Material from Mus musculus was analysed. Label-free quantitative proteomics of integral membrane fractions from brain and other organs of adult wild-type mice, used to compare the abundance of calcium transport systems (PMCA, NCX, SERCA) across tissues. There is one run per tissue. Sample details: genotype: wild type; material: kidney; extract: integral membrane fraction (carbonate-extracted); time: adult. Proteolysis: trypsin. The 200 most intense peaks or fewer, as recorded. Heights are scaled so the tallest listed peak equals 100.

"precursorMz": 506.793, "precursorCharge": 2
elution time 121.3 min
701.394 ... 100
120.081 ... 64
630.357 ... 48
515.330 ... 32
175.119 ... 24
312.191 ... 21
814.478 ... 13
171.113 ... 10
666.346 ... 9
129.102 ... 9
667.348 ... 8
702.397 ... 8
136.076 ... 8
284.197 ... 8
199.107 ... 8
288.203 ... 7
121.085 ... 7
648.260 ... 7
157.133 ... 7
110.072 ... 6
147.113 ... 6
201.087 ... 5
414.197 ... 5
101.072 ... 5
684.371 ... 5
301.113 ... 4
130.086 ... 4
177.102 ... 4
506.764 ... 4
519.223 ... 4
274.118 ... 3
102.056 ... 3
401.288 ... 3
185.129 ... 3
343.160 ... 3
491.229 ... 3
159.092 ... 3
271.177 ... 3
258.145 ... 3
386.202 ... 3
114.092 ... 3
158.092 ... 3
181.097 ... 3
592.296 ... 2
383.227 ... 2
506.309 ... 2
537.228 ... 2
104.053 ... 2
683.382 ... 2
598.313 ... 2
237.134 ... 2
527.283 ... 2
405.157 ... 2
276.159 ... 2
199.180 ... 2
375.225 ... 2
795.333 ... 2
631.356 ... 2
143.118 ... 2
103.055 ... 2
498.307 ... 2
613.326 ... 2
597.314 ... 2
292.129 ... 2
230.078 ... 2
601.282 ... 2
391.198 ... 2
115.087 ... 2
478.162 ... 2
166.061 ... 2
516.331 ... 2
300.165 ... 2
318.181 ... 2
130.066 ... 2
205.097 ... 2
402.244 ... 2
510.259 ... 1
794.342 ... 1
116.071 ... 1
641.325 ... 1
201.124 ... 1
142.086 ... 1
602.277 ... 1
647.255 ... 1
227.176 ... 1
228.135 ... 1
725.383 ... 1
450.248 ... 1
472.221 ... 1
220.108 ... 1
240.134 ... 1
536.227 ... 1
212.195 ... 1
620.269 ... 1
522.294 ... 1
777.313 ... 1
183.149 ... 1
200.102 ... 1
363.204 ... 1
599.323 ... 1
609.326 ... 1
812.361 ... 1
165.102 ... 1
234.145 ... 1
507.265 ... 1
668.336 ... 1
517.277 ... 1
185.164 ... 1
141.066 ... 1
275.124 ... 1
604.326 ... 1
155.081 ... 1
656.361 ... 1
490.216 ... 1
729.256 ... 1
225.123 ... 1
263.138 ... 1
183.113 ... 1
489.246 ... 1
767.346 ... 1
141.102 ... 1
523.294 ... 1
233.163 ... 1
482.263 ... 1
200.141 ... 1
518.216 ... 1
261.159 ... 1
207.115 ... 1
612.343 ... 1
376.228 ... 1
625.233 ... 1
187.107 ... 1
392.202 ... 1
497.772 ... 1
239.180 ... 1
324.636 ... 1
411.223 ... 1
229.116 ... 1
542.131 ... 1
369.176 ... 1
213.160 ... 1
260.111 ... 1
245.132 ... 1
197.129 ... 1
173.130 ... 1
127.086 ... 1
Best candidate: [+27.9949]-GLLADNLIR
Conf.: 85%
Alternatives: anything else 15%
PTMs: formylation on the N-terminus | Elemental formula: C44H77N13O14 | Calculated monoisotopic mass: 1011.5713 Da | Intensity explained: 54% | Protein: Dipeptidase 1 (Dpep1, P31428) | Taxon: Mus musculus | Observed mass: 1011.571 Da
Fragment annotation: 701.394 y6, 630.357 y5, 515.330 y4, 175.119 y1, 312.191 b3, 814.478 y7, 171.113 a2, 702.397 y6 iso1, 284.197 a3, 199.107 b2, 288.203 y2, 157.133 internal LA-CO, 414.197 internal LADN, 684.371 y6-NH3, 301.113 internal ADN, 401.288 y3, 185.129 internal LA, 343.160 internal DNL, 271.177 y2-NH3, 158.092 y1-NH3, 181.097 b2-H2O, 383.227 b4, 683.382 y6-H2O, 199.180 internal LL-CO, 631.356 y5 iso1, 498.307 y4-NH3, 613.326 y5-NH3, 230.078 internal DN, 516.331 y4 iso1, 227.176 internal LL, 228.135 internal NL, 725.383 b7, 200.141 internal NL-CO, 612.343 y5-H2O